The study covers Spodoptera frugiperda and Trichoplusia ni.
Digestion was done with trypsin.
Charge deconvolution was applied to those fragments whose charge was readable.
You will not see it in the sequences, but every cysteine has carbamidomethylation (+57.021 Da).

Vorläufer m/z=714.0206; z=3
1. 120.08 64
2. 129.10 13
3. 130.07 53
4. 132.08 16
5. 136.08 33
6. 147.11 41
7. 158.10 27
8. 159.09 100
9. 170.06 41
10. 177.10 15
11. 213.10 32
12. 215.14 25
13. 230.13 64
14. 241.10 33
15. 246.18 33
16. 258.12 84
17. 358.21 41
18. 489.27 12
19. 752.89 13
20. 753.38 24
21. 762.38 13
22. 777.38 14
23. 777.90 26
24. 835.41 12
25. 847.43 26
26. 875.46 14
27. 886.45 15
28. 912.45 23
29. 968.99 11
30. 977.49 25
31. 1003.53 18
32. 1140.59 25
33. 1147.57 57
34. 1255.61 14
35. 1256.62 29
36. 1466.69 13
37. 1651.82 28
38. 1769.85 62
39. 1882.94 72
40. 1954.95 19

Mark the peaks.
147.11 → y1
246.18 → y2
489.27 → y4
762.38 → y6
875.46 → y7
1003.53 → y8
1140.59 → y9
1255.61 → y10
777.38 → y13^2
1769.85 → y15
1882.94 → y16
977.49 → y17^2
258.12 → b2
129.10 → y1-H2O
968.99 → y17-NH3^2
230.13 → a2
215.14 → internal LT
159.09 → immonium W

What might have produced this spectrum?
WALTDANIDHQLSWNEVK
Match confidence: 0.99

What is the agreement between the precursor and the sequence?
Theoretical m/z = 714.0201, thus error = +0.7 ppm.

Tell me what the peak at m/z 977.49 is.
m/z 977.49 = y17^2; the last 17 residues (ALTDANIDHQLSWNEVK), charge 2+.